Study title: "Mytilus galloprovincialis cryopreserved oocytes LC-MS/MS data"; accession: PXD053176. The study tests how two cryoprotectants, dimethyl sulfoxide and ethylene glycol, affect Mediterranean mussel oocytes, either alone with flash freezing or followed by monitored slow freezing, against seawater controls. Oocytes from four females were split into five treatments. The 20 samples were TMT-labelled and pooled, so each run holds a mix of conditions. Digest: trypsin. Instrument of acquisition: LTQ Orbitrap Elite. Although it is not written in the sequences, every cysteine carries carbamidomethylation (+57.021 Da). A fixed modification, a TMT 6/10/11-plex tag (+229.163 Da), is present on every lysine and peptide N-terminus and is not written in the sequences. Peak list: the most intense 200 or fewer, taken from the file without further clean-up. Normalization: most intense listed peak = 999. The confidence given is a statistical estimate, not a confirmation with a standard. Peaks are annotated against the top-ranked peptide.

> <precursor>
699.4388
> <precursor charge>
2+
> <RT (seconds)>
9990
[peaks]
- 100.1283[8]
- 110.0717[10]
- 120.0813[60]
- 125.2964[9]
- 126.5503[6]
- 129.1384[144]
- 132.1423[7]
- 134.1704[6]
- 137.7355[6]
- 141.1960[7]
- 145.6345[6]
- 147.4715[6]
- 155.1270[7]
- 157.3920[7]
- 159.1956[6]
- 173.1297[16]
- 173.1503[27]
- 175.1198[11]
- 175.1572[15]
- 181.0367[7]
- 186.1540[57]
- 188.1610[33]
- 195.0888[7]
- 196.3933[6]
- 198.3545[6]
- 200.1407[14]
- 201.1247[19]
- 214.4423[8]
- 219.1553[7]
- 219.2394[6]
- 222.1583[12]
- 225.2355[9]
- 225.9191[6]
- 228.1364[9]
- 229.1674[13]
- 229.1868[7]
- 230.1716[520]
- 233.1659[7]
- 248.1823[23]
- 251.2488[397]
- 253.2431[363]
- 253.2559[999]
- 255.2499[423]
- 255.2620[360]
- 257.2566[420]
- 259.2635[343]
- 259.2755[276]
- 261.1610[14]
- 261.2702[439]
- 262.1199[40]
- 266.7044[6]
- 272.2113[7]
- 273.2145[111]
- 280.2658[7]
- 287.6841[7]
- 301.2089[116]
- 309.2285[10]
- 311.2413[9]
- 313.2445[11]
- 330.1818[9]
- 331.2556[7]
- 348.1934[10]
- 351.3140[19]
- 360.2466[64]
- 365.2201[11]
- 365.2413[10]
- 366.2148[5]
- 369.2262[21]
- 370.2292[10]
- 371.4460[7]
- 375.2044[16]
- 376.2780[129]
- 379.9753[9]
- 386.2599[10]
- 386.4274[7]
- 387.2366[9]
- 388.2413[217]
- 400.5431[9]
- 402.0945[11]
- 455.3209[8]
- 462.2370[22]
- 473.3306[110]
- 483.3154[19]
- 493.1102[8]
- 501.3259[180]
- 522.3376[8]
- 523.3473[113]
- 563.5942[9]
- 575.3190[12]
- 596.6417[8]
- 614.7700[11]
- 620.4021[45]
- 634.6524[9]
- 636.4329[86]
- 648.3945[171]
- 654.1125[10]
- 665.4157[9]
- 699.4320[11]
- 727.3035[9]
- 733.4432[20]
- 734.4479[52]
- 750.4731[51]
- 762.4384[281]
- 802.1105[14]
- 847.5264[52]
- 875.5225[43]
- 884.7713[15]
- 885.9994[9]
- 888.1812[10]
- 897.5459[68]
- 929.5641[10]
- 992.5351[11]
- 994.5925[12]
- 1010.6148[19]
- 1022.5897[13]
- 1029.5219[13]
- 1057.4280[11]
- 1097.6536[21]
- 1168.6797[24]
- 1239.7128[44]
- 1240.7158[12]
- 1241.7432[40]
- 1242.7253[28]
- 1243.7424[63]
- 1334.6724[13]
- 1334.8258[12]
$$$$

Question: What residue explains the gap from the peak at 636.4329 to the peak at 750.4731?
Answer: The separation is 114.0402, consistent with asparagine (N) at residue mass 114.0429.

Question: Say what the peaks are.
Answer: 376.2780 y1 +K, 523.3473 y2 +F, 636.4329 y3 +L, 750.4731 y4 +N, 897.5459 y5 +F, 1097.6536 y7 +SL, 301.2089 b1 +A, 388.2413 b2 +S, 501.3259 b3 +L, 648.3945 b4 +F, 762.4384 b5 +N, 875.5225 b6 +L, 1022.5897 b7 +F, 733.4432 y4-NH3, 483.3154 b3-H2O, 273.2145 a1, 360.2466 a2, 473.3306 a3, 620.4021 a4, 734.4479 a5, 847.5264 a6, 994.5925 a7, 699.4320 precursor^2+, 330.1818 int(SLF-H2O), 348.1934 int(SLF), 375.2044 int(LFN), 462.2370 int(SLFN), 120.0813 immonium F, 230.1716 intact tag, 129.1384 reporter ion

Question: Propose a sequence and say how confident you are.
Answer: ASLFNLFK
Assignment confidence: near certain

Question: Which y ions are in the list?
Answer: y1, y2, y3, y4, y5 and y7.

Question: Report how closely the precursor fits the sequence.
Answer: With a calculated m/z of 699.4315, the error comes to +10.5 ppm.

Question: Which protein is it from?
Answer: DNA replication licensing factor MCM3 (MGAL_10B046007, A0A8B6FWP8), residues 462 to 469.